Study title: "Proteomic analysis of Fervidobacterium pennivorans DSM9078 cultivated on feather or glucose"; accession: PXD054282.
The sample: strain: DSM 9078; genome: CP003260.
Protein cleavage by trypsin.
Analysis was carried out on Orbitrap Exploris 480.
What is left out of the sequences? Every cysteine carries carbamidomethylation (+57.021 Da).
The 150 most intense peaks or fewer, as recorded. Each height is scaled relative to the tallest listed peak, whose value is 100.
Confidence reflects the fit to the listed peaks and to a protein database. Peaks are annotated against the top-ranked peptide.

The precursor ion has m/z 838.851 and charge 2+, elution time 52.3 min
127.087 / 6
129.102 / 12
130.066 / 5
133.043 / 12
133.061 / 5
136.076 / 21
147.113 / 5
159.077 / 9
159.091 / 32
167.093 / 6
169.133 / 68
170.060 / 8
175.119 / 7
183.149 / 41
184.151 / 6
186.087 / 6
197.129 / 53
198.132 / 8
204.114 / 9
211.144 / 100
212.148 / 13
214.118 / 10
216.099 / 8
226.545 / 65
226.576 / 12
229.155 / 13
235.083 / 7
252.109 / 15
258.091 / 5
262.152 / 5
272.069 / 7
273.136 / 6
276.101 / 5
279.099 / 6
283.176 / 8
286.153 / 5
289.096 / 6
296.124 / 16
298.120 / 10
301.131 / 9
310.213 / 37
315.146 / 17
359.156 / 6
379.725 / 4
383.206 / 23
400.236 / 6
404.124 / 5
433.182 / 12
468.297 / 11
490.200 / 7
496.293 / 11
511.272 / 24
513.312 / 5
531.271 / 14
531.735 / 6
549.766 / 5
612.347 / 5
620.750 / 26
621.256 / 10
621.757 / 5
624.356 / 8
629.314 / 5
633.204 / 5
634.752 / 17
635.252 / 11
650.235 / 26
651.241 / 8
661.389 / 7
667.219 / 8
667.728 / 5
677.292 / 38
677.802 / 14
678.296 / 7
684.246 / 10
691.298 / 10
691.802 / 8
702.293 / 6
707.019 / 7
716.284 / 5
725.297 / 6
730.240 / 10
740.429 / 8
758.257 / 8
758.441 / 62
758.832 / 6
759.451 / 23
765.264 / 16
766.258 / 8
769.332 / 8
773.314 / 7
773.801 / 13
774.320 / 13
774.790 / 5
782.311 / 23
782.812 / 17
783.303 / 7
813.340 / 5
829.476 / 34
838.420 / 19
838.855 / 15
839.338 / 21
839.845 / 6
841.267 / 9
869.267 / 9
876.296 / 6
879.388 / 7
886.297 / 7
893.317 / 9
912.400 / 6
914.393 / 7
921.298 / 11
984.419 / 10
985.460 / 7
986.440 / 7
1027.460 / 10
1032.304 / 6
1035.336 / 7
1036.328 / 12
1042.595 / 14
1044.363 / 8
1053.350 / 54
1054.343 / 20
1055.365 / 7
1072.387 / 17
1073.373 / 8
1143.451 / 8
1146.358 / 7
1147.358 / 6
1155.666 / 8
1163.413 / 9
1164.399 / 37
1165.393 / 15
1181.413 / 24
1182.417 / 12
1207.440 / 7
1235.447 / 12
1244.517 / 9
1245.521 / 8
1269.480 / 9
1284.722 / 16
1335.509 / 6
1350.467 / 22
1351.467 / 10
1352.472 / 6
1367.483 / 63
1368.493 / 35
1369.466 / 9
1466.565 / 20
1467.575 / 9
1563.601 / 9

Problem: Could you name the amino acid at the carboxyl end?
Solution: Asparagine (N)

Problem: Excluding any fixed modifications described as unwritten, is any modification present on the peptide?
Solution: No, none.

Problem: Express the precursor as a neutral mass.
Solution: 1675.687 Da, obtained as 2 × (m/z − 1.00728).

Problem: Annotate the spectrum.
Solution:
- 133.061: y1
- 296.124: y2
- 433.182: y3
- 490.200: y4
- 650.235: y5
- 765.264: y6
- 893.317: y7
- 1053.350: y8
- 1181.413: y9
- 1367.483: y10
- 684.246: y10++
- 1466.565: y11
- 1563.601: y12
- 782.311: y12++
- 211.144: b2
- 310.213: b3
- 496.293: b4
- 624.356: b5
- 1027.460: b8
- 1244.517: b10
- 691.298: b11++
- 279.099: y2-NH3
- 633.204: y5-NH3
- 876.296: y7-NH3
- 1035.336: y8-H2O
- 1036.328: y8-NH3
- 1163.413: y9-H2O
- 1164.399: y9-NH3
- 1350.467: y10-NH3
- 773.314: y12-H2O++
- 773.801: y12-NH3++
- 183.149: a2
- 468.297: a4
- 838.855: p++
- 169.133: int PV-CO
- 197.129: int PV
- 273.136: int HY-CO
- 286.153: int VW
- 289.096: int QC
- 301.131: int HY
- 315.146: int WQ
- 383.206: int PVW
- 404.124: int CQD
- 133.043: imm(C(cam))
- 136.076: imm(Y)
- 159.091: imm(W)
- 184.151: a2 13C
- 198.132: int PV 13C
- 212.148: b2 13C
- 651.241: y5 13C
- 691.802: b11++ 13C
- 782.812: y12++ 13C
- 1165.393: y9-NH3 13C
- 1182.417: y9 13C
- 1245.521: b10 13C
- 1351.467: y10-NH3 13C
- 1352.472: y10-NH3 13C2
- 1368.493: y10 13C
- 1467.575: y11 13C

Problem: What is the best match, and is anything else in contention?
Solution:
1) IPVWQCQDCGHYN, probability 99%

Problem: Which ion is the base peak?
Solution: For m/z 211.144, the assignment is b2: the first 2 residues (IP), charge 1+.

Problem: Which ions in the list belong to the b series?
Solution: b2, b3, b4, b5, b8, b10 and b11.

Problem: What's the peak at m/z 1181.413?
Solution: m/z 1181.413 is due to y9, that is, the last 9 residues (QCQDCGHYN), charge 1+.

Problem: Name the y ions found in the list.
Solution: y1, y2, y3, y4, y5, y6, y7, y8, y9, y10, y11 and y12.